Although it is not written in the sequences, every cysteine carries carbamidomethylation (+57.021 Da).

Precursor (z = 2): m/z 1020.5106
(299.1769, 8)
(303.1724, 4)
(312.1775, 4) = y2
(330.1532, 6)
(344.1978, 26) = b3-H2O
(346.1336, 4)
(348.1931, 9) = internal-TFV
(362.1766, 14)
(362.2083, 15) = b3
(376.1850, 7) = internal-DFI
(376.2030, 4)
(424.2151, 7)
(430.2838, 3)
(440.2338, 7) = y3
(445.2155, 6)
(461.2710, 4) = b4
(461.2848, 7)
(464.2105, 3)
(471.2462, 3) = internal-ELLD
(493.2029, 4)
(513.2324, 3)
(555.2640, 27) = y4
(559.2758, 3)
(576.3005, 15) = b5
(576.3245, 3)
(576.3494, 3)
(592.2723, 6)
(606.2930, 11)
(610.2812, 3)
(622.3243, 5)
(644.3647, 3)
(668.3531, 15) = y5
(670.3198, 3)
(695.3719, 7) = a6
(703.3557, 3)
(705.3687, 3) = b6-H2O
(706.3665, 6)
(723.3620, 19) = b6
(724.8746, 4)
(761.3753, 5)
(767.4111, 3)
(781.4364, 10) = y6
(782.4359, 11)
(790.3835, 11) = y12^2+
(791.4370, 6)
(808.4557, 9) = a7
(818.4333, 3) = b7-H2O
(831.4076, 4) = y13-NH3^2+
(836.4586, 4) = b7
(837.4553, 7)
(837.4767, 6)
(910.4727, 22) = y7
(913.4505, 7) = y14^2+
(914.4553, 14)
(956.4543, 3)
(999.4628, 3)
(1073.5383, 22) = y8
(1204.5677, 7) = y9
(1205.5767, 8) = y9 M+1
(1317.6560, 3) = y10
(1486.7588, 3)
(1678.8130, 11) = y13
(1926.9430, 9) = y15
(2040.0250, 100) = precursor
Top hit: ITFVDFIMYELLDQHR (prob. 0.99)
Mods: none | Elemental formula: C95H142N22O26S | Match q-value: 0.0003 | Stretches of unproven order: H15-R16

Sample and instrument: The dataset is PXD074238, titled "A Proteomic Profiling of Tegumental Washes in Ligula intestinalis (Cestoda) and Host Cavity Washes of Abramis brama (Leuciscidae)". Experimental condition: extract: PBS wash with protease inhibitors. Protein digestion was performed with trypsin. The measurements were made on timsTOF Pro.